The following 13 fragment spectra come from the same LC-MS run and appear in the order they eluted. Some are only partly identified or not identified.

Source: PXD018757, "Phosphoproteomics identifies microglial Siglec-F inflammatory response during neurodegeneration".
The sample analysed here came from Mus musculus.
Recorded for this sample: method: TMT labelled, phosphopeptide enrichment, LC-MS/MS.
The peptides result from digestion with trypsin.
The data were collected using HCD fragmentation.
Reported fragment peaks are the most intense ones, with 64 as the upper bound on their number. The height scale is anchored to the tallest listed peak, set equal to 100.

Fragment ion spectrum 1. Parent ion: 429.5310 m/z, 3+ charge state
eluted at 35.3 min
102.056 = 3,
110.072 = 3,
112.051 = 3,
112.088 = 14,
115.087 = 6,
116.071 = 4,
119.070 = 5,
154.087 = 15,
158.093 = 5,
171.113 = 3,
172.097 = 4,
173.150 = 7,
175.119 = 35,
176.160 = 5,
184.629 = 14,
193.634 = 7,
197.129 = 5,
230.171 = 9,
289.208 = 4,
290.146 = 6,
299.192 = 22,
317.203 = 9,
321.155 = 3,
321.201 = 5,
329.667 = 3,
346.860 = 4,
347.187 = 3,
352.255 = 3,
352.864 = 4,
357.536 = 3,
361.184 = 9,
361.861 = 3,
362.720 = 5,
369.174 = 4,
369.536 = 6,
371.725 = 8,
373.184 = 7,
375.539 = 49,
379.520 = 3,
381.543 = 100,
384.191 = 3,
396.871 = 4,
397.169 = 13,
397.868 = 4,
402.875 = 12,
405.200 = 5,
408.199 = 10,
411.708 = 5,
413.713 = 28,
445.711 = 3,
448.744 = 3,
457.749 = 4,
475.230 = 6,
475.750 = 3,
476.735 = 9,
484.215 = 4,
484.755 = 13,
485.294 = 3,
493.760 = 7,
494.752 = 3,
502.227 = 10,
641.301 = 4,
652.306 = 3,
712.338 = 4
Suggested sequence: [+229.1629]-S[+79.9663]PAREM[+15.9949]DR
Est. probability: 0.90
Other candidates: nothing close
Mods: a TMT 6/10/11-plex tag on the N-terminus, phosphorylation on S1 and oxidation on M6 | Calculated monoisotopic mass: 1285.5689 Da | Mass error: +1.8 ppm | Intensity explained: 28%
Labelled peaks:
m/z 175.119: y1
m/z 413.713: y7-CH4SO²⁺
m/z 112.088: immonium R-NH3
m/z 397.169: b1
m/z 408.199: precursor-CH4SO³⁺
m/z 502.227: y4-CH4SO
m/z 230.171: tag ion
m/z 361.184: b4²⁺
m/z 373.184: y3-CH4SO
m/z 290.146: y2
m/z 158.093: y1-NH3
m/z 396.871: precursor-H3PO4³⁺
m/z 369.174: a1
m/z 102.056: immonium E
m/z 445.711: y7²⁺

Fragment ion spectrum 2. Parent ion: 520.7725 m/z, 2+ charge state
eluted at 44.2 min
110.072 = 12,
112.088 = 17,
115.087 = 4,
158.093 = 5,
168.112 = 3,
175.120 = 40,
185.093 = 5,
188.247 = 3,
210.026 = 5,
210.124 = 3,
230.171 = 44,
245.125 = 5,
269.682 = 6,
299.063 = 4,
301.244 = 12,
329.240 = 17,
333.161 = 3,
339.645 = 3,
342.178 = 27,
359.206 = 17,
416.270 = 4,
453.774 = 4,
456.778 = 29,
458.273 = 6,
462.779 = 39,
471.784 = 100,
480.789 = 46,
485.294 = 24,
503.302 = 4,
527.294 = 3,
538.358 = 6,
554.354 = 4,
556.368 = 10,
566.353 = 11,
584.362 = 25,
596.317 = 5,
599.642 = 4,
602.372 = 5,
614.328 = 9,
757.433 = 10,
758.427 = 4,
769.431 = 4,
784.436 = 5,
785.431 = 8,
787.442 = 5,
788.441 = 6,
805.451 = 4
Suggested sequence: [+229.1629]-VSS[+79.9663]VPSR
Est. probability: 0.98
Other candidates: nothing close
Mods: a TMT 6/10/11-plex tag on the N-terminus and phosphorylation on S3 | Calculated monoisotopic mass: 1039.5266 Da | Mass error: +3.7 ppm | Intensity explained: 58%
Labelled peaks:
m/z 471.784: precursor-H3PO4²⁺
m/z 230.171: tag ion
m/z 175.120: y1
m/z 342.178: y3-NH3
m/z 584.362: b4-H3PO4
m/z 485.294: b3-H3PO4
m/z 359.206: y3
m/z 329.240: b1
m/z 112.088: immonium R-NH3
m/z 301.244: a1
m/z 614.328: y6-H3PO4
m/z 458.273: y4
m/z 158.093: y1-NH3
m/z 185.093: PS internal
m/z 245.125: y2-NH3
m/z 416.270: b2
m/z 527.294: y5-H3PO4

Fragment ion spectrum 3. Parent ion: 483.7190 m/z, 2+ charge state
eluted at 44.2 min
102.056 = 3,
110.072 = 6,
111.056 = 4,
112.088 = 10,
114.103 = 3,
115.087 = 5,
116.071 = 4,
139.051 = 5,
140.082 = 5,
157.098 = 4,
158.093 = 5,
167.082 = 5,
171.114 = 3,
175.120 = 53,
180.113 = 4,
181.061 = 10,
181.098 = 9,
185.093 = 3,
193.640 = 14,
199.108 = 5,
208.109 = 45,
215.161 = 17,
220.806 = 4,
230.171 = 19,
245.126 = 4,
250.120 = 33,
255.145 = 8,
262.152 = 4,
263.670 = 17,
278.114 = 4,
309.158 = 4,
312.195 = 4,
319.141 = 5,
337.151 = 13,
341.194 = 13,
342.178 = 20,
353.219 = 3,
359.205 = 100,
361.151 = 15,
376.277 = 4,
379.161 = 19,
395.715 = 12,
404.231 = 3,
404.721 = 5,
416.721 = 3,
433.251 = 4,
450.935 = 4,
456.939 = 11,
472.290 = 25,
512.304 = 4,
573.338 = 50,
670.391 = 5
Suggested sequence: [+42.0106]-SS[+79.9663]PTIPSR
Est. probability: 0.80
Other candidates: [+42.0106]-S[+79.9663]SPTIPSR (prob. 0.20)
Labelled peaks (best match):
m/z 359.205: y3
m/z 175.120: y1
m/z 573.338: y5
m/z 472.290: y4
m/z 342.178: y3-NH3
m/z 341.194: y3-H2O
m/z 112.088: immonium R-NH3
m/z 181.098: PT-H2O internal
m/z 670.391: y6
m/z 167.082: PS-H2O internal
m/z 158.093: y1-NH3
m/z 199.108: PT internal
m/z 262.152: y2
m/z 157.098: PS-CO internal
m/z 245.126: y2-NH3
m/z 312.195: PTI internal
m/z 102.056: a1
m/z 185.093: PS internal
m/z 171.114: PT-CO internal

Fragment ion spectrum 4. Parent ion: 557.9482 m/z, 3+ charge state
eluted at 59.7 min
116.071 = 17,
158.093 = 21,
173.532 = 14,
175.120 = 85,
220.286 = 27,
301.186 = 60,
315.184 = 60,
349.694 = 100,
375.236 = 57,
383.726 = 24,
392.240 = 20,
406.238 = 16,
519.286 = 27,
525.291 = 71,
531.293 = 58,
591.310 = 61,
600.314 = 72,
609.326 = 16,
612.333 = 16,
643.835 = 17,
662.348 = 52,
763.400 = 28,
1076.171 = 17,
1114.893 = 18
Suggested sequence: [+229.1629]-RNES[+79.9663]LTATDSLR
Est. probability: 0.99
Other candidates: nothing close
Mods: a TMT 6/10/11-plex tag on the N-terminus and phosphorylation on S4 | Calculated monoisotopic mass: 1670.8192 Da | Mass error: +2.2 ppm | Intensity explained: 69%
Labelled peaks:
m/z 349.694: b4-H3PO4²⁺
m/z 175.120: y1
m/z 600.314: b9-H3PO4²⁺
m/z 525.291: precursor-H3PO4³⁺
m/z 591.310: y5
m/z 315.184: b3²⁺
m/z 375.236: y3
m/z 662.348: y6
m/z 763.400: y7
m/z 158.093: y1-NH3
m/z 643.835: b10-H3PO4²⁺
m/z 612.333: b3-NH3
m/z 406.238: b5-H3PO4²⁺

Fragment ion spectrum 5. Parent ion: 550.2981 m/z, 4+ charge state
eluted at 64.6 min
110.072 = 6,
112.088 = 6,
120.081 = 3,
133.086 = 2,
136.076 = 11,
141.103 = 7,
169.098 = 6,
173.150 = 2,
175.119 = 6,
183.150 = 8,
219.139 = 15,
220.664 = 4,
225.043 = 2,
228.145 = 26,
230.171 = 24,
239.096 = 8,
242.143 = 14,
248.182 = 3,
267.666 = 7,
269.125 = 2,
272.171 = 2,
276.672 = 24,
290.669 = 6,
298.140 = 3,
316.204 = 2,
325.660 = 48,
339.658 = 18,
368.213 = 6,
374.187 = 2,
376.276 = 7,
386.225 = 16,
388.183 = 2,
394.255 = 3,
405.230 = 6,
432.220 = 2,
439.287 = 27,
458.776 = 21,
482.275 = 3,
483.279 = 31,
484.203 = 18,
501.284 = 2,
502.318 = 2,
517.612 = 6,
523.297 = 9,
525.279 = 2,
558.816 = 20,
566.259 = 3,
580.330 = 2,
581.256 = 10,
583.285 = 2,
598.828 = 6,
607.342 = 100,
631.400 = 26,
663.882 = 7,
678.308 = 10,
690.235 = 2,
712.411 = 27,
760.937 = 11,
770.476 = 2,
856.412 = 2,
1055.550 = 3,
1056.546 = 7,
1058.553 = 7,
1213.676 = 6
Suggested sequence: [+229.1629]-SS[+79.9663]PPPPLPAEERPGTK[+229.1629]
Est. probability: 0.65
Other candidates: [+229.1629]-S[+79.9663]SPPPPLPAEERPGTK[+229.1629] (prob. 0.35)
Labelled peaks (best match):
m/z 607.342: y9²⁺
m/z 483.279: b3-H3PO4
m/z 712.411: y11²⁺
m/z 631.400: y4
m/z 230.171: tag ion
m/z 458.776: y6²⁺
m/z 558.816: y8²⁺
m/z 484.203: b2
m/z 386.225: b2-H3PO4
m/z 760.937: y12²⁺
m/z 678.308: b4
m/z 581.256: b3
m/z 523.297: y7²⁺
m/z 663.882: y10²⁺
m/z 141.103: PA-CO internal
m/z 376.276: y1
m/z 169.098: PA internal
m/z 598.828: y9-NH3²⁺
m/z 1213.676: y9
m/z 112.088: immonium R-NH3
m/z 405.230: y9³⁺
m/z 394.255: y5²⁺
m/z 298.140: PAE internal
m/z 580.330: b4-H3PO4
m/z 770.476: y5-NH3
m/z 316.204: y4²⁺
m/z 583.285: PAEER internal

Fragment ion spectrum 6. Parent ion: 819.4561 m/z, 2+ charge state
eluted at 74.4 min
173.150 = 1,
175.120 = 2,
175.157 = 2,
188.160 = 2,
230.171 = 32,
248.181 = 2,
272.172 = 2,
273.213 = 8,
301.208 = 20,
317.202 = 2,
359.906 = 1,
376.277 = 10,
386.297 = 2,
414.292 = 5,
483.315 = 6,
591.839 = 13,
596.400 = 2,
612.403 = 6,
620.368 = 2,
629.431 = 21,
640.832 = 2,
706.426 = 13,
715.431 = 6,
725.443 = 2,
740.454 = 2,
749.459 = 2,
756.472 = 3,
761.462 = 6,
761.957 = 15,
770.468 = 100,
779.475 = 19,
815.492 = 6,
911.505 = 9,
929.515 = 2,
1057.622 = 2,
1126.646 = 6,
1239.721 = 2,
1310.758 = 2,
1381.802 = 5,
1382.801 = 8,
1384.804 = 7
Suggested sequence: [+229.1629]-AIS[+79.9663]LEGEPRK[+229.1629]
Est. probability: 0.99
Other candidates: nothing close
Mods: a TMT 6/10/11-plex tag on the N-terminus, phosphorylation on S3 and a TMT 6/10/11-plex tag on K10 | Calculated monoisotopic mass: 1636.8955 Da | Mass error: +1.3 ppm | Intensity explained: 67%
Labelled peaks:
m/z 770.468: precursor-H3PO4²⁺
m/z 230.171: tag ion
m/z 629.431: y3
m/z 301.208: b1
m/z 376.277: y1
m/z 911.505: b7-H3PO4
m/z 273.213: a1
m/z 815.492: y5
m/z 483.315: b3-H3PO4
m/z 612.403: y3-NH3
m/z 1126.646: y8-H3PO4
m/z 414.292: b2
m/z 620.368: y9-H3PO4²⁺
m/z 725.443: b5-H3PO4
m/z 1239.721: y9-H3PO4
m/z 596.400: b4-H3PO4
m/z 1057.622: y7
m/z 386.297: a2

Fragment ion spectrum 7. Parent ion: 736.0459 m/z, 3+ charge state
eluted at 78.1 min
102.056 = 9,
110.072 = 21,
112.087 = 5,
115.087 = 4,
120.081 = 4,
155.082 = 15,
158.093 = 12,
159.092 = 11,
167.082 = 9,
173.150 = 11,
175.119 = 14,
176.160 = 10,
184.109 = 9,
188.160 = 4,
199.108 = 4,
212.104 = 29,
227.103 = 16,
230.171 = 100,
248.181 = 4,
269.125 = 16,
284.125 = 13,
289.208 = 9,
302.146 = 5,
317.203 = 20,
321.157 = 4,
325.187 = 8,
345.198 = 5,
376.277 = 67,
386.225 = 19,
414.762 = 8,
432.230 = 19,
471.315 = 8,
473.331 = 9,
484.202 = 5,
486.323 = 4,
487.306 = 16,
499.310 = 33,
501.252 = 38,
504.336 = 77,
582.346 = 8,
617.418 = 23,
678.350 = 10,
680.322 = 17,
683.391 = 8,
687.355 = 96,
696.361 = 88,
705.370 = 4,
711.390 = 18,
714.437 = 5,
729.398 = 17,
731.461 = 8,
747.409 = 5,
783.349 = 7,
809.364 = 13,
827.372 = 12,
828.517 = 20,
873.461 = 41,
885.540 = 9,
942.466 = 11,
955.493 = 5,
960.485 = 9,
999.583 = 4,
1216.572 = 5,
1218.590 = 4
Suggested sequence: [+229.1629]-SS[+79.9663]ITEPEGPNGPNIQK[+229.1629]
Est. probability: 0.98
Other candidates: nothing close
Mods: a TMT 6/10/11-plex tag on the N-terminus, phosphorylation on S2 and a TMT 6/10/11-plex tag on K16 | Calculated monoisotopic mass: 2205.1084 Da | Mass error: +3.4 ppm | Intensity explained: 48%
Labelled peaks:
m/z 230.171: tag ion
m/z 504.336: y2
m/z 376.277: y1
m/z 499.310: b3-H3PO4
m/z 617.418: y3
m/z 828.517: y5
m/z 317.203: b1
m/z 386.225: b2-H3PO4
m/z 729.398: b5-H3PO4
m/z 680.322: b4-H2O
m/z 269.125: GPN internal
m/z 487.306: y2-NH3
m/z 284.125: PEG internal
m/z 809.364: b5-H2O
m/z 827.372: b5
m/z 289.208: a1
m/z 102.056: immonium E
m/z 885.540: y6
m/z 414.762: y5²⁺
m/z 731.461: y4
m/z 325.187: PNI internal
m/z 955.493: b7-H3PO4
m/z 484.202: b2
m/z 714.437: y4-NH3
m/z 486.323: y2-H2O
m/z 999.583: y7

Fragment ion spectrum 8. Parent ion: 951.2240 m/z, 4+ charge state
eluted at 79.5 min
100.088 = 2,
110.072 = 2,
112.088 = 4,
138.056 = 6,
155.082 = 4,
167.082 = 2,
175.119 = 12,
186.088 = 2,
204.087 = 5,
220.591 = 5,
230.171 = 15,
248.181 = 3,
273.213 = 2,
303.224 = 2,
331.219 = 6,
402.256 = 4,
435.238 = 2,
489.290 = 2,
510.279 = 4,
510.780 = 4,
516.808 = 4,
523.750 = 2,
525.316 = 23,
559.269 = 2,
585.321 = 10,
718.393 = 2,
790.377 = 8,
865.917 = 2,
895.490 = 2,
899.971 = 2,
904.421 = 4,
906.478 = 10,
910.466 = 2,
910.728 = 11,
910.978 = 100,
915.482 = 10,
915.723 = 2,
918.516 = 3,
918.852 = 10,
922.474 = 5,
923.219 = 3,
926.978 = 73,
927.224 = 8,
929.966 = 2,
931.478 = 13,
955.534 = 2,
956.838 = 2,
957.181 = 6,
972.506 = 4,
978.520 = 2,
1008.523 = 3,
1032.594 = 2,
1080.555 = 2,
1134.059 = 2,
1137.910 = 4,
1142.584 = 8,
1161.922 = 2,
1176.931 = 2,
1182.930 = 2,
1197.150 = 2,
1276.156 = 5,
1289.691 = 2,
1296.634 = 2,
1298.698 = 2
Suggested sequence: [+229.1629]-TASEGDGGAAGGAGTAGGRPM[+15.9949]SVAGSPLS[+79.9663]PGPVRAPLSR
Est. probability: 0.35
Other candidates: [+229.1629]-TASEGDGGAAGGAGTAGGRPM[+15.9949]SVAGS[+79.9663]PLSPGPVRAPLSR (prob. 0.20); [+229.1629]-TASEGDGGAAGGAGTAGGRPM[+15.9949]S[+79.9663]VAGSPLSPGPVRAPLSR (prob. 0.05); none of these (prob. 0.40)
Labelled peaks (best match):
m/z 525.316: y10²⁺
m/z 230.171: tag ion
m/z 175.119: y1
m/z 790.377: b6
m/z 331.219: b1
m/z 402.256: b2
m/z 904.421: b8
m/z 516.808: y10-NH3²⁺
m/z 112.088: immonium R-NH3
m/z 1032.594: y10-NH3
m/z 865.917: b19²⁺
m/z 489.290: b3
m/z 303.224: a1

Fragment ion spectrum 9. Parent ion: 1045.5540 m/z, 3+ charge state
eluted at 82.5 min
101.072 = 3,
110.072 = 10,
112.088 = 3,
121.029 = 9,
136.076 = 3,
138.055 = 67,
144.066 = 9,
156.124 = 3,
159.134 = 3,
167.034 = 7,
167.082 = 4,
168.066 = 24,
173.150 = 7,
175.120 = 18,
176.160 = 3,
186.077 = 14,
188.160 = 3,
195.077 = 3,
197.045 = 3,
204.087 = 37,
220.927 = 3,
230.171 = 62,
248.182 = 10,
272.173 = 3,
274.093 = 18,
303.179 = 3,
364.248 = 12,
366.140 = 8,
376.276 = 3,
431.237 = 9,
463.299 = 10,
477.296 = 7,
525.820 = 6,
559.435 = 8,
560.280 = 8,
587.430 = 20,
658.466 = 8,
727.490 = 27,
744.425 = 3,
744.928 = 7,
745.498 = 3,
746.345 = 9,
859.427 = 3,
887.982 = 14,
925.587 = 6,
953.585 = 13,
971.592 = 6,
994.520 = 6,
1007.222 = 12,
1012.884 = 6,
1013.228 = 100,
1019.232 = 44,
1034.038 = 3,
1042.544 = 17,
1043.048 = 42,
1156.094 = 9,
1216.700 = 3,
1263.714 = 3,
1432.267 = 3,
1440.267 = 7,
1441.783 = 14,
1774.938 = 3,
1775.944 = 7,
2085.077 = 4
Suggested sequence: [+229.1629]-K[+229.1629]AS[+79.9663]PEPPDSAESALK[+229.1629]LGEEQQR
Est. probability: 0.99
Other candidates: nothing close
Mods: a TMT 6/10/11-plex tag on the N-terminus, a TMT 6/10/11-plex tag on K1, phosphorylation on S3 and a TMT 6/10/11-plex tag on K15 | Calculated monoisotopic mass: 3133.6265 Da | Mass error: +4.4 ppm | Intensity explained: 33%
Labelled peaks:
m/z 230.171: tag ion
m/z 727.490: b3-H3PO4
m/z 587.430: b1
m/z 175.120: y1
m/z 1042.544: y17²⁺
m/z 887.982: y14²⁺
m/z 953.585: b5-H3PO4
m/z 364.248: b3-H3PO4²⁺
m/z 431.237: y3
m/z 746.345: y6
m/z 658.466: b2
m/z 560.280: y4
m/z 559.435: a1
m/z 477.296: b5-H3PO4²⁺
m/z 525.820: b6-H3PO4²⁺
m/z 1012.884: precursor-H3PO4³⁺
m/z 859.427: y7
m/z 112.088: immonium R-NH3
m/z 303.179: y2
m/z 101.072: immonium Q
m/z 1034.038: y17-NH3²⁺
m/z 744.425: y11²⁺

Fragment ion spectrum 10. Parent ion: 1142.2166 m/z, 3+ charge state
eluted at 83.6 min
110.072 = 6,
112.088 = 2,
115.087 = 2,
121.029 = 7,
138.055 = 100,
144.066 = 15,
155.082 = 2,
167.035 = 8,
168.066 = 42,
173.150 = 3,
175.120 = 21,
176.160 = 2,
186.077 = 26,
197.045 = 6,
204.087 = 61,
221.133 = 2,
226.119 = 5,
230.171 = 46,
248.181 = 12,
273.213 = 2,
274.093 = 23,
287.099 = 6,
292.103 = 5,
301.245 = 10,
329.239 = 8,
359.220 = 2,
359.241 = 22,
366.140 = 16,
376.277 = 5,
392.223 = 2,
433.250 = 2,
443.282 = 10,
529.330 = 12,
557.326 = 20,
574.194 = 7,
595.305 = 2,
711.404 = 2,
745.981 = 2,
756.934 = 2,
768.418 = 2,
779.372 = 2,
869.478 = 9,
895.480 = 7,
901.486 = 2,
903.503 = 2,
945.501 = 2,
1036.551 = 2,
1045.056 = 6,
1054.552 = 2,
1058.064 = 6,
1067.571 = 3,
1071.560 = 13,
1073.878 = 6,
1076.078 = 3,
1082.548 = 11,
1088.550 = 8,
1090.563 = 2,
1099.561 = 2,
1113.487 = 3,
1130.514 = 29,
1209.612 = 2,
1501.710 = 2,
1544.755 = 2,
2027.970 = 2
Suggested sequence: [+229.1629]-VNNPGGC[+57.0215]SDPQTS[+79.9663]PEM[+15.9949]K[+229.1629]PHSYLDAIR
Est. probability: 0.70
Other candidates: [+229.1629]-VNNPGGC[+57.0215]SDPQT[+79.9663]SPEM[+15.9949]K[+229.1629]PHSYLDAIR (prob. 0.15)
Labelled peaks (best match):
m/z 230.171: tag ion
m/z 1130.514: b9
m/z 359.241: y3
m/z 175.120: y1
m/z 557.326: b3
m/z 1071.560: y9
m/z 529.330: a3
m/z 443.282: b2
m/z 301.245: a1
m/z 869.478: y13-CH4SO²⁺
m/z 329.239: b1
m/z 574.194: PGGC[+57.0215]SD internal
m/z 110.072: immonium H
m/z 1113.487: b9-NH3
m/z 901.486: y13²⁺
m/z 112.088: immonium R-NH3
m/z 711.404: b5
m/z 768.418: b6

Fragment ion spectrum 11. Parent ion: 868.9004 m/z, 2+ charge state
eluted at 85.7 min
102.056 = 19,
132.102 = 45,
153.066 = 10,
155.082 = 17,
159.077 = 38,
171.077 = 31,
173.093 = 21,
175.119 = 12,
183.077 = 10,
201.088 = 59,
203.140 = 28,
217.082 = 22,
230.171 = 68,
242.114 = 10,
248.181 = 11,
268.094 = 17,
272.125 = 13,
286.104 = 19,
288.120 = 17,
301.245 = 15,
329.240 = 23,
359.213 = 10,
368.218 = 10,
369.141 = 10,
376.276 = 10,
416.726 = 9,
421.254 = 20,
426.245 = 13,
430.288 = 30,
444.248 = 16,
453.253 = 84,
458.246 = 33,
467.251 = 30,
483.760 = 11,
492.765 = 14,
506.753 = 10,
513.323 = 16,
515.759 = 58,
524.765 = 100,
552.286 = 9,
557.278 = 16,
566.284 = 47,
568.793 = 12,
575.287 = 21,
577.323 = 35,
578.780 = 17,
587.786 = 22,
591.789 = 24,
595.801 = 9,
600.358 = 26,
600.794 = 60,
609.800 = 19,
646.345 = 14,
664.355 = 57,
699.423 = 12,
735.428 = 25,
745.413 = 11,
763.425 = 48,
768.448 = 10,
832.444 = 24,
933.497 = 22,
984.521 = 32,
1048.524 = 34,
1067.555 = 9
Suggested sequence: [+229.1629]-VTM[+15.9949]SVS[+79.9663]TDTSAEAL
Est. probability: 0.85
Other candidates: [+229.1629]-VTM[+15.9949]SVST[+79.9663]DTSAEAL (prob. 0.15)
Mods: a TMT 6/10/11-plex tag on the N-terminus, oxidation on M3 and phosphorylation on S6 | Calculated monoisotopic mass: 1735.7790 Da | Mass error: +4.2 ppm | Intensity explained: 36%
Labelled peaks (best match):
m/z 230.171: tag ion
m/z 664.355: b4
m/z 763.425: b5
m/z 132.102: y1
m/z 577.323: b3
m/z 1048.524: b8-H3PO4
m/z 430.288: b2
m/z 203.140: y2
m/z 600.358: b4-CH4SO
m/z 735.428: a5
m/z 832.444: b6-H3PO4
m/z 329.240: b1
m/z 933.497: b7-H3PO4
m/z 102.056: immonium E
m/z 288.120: SAE internal
m/z 513.323: b3-CH4SO
m/z 301.245: a1
m/z 646.345: b4-H2O
m/z 272.125: AEA internal
m/z 699.423: b5-CH4SO
m/z 745.413: b5-H2O

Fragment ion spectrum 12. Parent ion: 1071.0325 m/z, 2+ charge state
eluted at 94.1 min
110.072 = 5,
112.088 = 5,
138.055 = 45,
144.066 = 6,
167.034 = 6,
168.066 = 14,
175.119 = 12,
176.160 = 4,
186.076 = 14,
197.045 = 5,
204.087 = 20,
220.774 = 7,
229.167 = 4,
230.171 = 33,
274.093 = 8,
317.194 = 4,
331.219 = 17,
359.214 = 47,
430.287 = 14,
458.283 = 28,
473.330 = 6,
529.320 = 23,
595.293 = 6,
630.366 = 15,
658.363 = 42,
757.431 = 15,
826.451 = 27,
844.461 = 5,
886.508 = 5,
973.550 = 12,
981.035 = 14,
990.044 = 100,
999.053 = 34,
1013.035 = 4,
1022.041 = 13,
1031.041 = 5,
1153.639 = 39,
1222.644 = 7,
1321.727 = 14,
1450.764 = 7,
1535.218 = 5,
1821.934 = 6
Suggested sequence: [+229.1629]-EVAEVS[+79.9663]PM[+15.9949]SAANISIAAR
Est. probability: 0.65
Other candidates: [+229.1629]-EVAEVSPM[+15.9949]S[+79.9663]AANISIAAR (prob. 0.30); [+229.1629]-EVAEVSPM[+15.9949]SAANIS[+79.9663]IAAR (prob. 0.05)
Labelled peaks (best match):
m/z 359.214: b1
m/z 658.363: b4
m/z 1153.639: y12-CH4SO
m/z 230.171: tag ion
m/z 458.283: b2
m/z 826.451: b6-H3PO4
m/z 529.320: b3
m/z 331.219: a1
m/z 757.431: b5
m/z 630.366: a4
m/z 430.287: a2
m/z 1022.041: precursor-H3PO4²⁺
m/z 175.119: y1
m/z 973.550: y10
m/z 886.508: y9
m/z 112.088: immonium R-NH3
m/z 317.194: y3

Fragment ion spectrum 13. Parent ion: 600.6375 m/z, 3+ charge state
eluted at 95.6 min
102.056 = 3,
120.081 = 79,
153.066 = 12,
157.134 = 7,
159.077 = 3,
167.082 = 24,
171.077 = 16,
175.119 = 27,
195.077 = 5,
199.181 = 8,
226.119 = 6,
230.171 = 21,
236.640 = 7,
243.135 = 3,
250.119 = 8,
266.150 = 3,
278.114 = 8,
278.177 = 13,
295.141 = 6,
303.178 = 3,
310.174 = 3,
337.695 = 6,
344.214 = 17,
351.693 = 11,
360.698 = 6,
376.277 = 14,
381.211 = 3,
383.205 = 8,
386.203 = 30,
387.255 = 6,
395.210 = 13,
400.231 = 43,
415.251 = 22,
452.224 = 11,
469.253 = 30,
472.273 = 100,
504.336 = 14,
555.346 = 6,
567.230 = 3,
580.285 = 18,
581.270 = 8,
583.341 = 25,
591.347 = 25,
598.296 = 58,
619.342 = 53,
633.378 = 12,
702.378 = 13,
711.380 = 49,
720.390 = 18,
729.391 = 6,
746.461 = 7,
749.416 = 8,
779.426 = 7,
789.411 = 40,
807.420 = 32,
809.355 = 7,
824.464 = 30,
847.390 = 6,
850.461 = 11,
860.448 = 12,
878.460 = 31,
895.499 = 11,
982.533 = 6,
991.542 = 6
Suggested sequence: [+229.1629]-NAGFTSALLES[+79.9663]PQR
Est. probability: 0.99
Other candidates: nothing close
Mods: a TMT 6/10/11-plex tag on the N-terminus and phosphorylation on S11 | Calculated monoisotopic mass: 1798.8818 Da | Mass error: +4.9 ppm | Intensity explained: 71%
Labelled peaks:
m/z 472.273: b3
m/z 120.081: immonium F
m/z 598.296: y5-H3PO4
m/z 619.342: b4
m/z 711.380: y6-H3PO4
m/z 400.231: y3
m/z 789.411: b6-H2O
m/z 807.420: b6
m/z 878.460: b7
m/z 469.253: y4-H3PO4
m/z 824.464: y7-H3PO4
m/z 175.119: y1
m/z 591.347: a4
m/z 415.251: b2
m/z 230.171: tag ion
m/z 720.390: b5
m/z 344.214: b1
m/z 702.378: b5-H2O
m/z 860.448: b7-H2O
m/z 895.499: y8-H3PO4
m/z 850.461: a7
m/z 383.205: y3-NH3
m/z 809.355: y6
m/z 779.426: a6
m/z 982.533: y9-H3PO4
m/z 226.119: PQ internal
m/z 387.255: a2
m/z 991.542: b8
m/z 102.056: immonium E
m/z 159.077: SA internal
m/z 303.178: y2
m/z 243.135: LE internal
m/z 567.230: y4